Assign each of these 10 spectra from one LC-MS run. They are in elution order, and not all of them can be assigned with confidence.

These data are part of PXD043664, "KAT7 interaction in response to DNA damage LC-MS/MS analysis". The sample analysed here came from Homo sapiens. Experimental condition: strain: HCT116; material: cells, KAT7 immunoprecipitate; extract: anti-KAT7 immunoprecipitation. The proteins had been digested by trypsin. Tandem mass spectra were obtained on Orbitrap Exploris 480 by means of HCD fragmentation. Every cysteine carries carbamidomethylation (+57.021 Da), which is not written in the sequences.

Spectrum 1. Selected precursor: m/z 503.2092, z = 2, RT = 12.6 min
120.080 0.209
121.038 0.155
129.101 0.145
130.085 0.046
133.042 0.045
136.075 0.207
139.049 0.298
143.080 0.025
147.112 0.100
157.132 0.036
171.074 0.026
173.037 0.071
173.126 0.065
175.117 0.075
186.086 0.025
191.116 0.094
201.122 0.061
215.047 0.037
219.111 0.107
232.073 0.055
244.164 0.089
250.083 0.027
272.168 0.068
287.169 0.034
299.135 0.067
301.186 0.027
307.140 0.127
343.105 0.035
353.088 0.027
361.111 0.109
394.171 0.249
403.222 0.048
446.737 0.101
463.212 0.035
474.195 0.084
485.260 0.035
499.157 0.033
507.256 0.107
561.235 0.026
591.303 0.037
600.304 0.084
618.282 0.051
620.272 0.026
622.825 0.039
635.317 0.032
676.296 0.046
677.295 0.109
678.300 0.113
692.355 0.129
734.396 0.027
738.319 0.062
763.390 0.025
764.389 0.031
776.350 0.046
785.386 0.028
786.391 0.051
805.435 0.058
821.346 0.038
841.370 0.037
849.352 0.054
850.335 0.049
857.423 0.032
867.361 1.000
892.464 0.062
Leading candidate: unidentified
Observed mass: 1004.404 Da

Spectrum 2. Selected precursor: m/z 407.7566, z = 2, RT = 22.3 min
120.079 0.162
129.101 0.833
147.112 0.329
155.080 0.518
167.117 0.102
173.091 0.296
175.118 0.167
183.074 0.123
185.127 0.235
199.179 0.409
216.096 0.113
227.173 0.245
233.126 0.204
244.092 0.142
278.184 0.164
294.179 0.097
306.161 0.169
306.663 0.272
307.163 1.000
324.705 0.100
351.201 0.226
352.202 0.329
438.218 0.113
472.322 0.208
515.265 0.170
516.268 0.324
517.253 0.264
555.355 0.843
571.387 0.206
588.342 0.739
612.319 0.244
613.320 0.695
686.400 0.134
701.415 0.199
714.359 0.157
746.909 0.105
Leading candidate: unassigned
Observed mass: 813.499 Da

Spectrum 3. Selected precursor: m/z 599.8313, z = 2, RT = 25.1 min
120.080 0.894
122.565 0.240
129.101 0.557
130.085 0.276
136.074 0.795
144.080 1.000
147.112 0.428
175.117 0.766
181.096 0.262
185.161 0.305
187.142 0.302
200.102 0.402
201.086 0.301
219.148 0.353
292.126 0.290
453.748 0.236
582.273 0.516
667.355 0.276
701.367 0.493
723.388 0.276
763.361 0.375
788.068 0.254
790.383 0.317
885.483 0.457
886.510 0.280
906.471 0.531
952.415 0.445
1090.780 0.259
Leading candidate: no peptide assigned
Observed mass: 1197.648 Da

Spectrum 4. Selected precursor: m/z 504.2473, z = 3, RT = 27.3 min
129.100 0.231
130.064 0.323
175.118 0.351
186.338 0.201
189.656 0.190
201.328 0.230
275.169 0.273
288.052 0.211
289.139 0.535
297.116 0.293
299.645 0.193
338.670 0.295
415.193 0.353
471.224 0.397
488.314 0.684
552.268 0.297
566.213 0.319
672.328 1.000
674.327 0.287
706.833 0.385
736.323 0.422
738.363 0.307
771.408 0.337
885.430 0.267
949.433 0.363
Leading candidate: no confident match
Observed mass: 1509.720 Da

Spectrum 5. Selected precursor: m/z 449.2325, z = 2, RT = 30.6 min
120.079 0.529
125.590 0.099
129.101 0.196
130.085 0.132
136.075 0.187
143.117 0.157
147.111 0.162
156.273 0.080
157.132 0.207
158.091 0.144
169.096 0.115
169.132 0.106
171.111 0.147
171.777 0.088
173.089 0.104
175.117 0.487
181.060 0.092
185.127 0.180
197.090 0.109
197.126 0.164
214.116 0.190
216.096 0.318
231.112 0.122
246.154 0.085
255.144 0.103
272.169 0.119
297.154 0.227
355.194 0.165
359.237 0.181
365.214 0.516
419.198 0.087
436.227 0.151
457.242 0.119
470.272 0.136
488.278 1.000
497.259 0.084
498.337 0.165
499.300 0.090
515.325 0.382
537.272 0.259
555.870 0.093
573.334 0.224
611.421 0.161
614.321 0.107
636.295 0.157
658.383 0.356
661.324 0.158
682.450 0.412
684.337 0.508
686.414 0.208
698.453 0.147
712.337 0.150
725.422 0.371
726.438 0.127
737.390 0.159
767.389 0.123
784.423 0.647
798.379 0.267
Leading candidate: VNFTFNR
How sure: 85%
Modifications: none
Chemical formula: C41H60N12O11
Matched intensity: 22%
Observed mass: 896.450 Da
Peaks accounted for: 175.12 -> y1, 436.23 -> y3, 537.27 -> y4, 684.34 -> y5, 798.38 -> y6, 214.12 -> b2, 158.09 -> y1-NH3, 419.20 -> y3-NH3, 197.09 -> b2-NH3, 120.08 -> Imm-F

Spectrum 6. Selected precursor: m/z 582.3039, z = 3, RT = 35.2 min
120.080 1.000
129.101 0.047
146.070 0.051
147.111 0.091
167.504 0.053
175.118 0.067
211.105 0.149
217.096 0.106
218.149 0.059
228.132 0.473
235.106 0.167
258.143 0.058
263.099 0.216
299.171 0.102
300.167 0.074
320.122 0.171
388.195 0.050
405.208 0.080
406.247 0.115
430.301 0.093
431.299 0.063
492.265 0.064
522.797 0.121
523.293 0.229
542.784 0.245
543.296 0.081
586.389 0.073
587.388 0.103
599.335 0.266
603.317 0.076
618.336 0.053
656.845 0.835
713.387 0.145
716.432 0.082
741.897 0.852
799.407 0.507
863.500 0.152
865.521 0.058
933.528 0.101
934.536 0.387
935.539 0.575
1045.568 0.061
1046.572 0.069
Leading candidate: unidentified
Observed mass: 1743.890 Da

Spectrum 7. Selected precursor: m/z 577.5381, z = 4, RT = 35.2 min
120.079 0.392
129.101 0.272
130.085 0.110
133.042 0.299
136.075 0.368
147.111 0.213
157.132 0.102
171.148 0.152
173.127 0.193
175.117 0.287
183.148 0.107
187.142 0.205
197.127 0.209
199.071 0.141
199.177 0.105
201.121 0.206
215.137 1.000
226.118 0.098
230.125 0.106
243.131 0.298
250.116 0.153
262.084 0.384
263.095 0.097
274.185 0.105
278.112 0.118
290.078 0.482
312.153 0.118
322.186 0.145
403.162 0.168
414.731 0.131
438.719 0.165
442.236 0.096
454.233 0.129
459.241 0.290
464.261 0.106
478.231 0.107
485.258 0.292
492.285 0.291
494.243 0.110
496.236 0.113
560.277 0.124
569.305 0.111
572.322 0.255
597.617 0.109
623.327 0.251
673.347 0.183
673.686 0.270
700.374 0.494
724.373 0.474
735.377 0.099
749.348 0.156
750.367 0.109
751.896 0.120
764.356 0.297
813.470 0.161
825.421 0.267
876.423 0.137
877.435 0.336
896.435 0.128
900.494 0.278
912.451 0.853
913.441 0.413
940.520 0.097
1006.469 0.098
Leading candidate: CELGPLHQQESQSLQLHFR
How sure: 90%
Modifications: only the fixed ones
Chemical formula: C99H155N31O31S
Matched intensity: 30%
Observed mass: 2306.123 Da
Peaks accounted for: 175.12 -> y1, 322.19 -> y2, 459.24 -> y3, 230.13 -> y3^2, 572.32 -> y4, 700.37 -> y5, 813.47 -> y6, 900.49 -> y7, 673.35 -> y17^3, 290.08 -> b2, 403.16 -> b3, 442.24 -> y7-NH3^2, 133.04 -> a1, 262.08 -> a2, 120.08 -> Imm-F, 673.69 -> y17^3+i
Probably mixed in: EISTTMAFVR, charge 2, m/z 577.80; its peaks: 243.13 -> b2, 274.19 -> y2, 492.29 -> y4, 623.33 -> y5, 724.37 -> y6, 825.42 -> y7, 912.45 -> y8

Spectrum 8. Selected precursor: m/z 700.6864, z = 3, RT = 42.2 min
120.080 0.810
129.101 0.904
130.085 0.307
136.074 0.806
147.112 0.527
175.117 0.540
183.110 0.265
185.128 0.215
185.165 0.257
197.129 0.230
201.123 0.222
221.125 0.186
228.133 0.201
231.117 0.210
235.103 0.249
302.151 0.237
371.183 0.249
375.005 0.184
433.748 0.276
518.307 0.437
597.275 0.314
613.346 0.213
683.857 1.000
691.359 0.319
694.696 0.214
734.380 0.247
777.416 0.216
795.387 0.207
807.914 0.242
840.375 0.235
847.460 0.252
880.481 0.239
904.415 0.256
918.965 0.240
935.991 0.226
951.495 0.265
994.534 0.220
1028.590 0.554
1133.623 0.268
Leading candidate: no confident match
Observed mass: 2099.037 Da

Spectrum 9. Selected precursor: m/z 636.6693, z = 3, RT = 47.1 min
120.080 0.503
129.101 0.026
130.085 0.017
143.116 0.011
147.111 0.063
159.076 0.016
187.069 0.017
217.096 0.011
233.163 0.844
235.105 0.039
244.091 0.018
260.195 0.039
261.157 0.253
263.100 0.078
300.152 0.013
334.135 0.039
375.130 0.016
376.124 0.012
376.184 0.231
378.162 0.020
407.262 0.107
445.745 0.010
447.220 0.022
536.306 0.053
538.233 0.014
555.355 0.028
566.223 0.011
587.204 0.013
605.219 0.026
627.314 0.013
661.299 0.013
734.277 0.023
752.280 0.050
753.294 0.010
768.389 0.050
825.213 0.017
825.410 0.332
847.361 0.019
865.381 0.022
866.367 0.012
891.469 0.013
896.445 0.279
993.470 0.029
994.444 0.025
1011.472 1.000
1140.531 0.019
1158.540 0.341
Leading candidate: none found
Observed mass: 1906.986 Da

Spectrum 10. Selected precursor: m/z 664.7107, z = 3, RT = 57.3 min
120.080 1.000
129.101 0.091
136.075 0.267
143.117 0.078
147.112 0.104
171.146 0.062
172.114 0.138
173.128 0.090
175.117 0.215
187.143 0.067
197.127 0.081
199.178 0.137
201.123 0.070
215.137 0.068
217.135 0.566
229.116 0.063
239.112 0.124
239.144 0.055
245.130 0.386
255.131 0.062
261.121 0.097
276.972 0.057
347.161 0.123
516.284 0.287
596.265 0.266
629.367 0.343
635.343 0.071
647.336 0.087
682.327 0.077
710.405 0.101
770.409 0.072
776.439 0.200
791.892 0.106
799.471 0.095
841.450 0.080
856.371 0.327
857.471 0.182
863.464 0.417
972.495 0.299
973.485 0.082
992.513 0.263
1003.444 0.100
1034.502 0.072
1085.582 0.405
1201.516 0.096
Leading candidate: unidentified
Observed mass: 1991.110 Da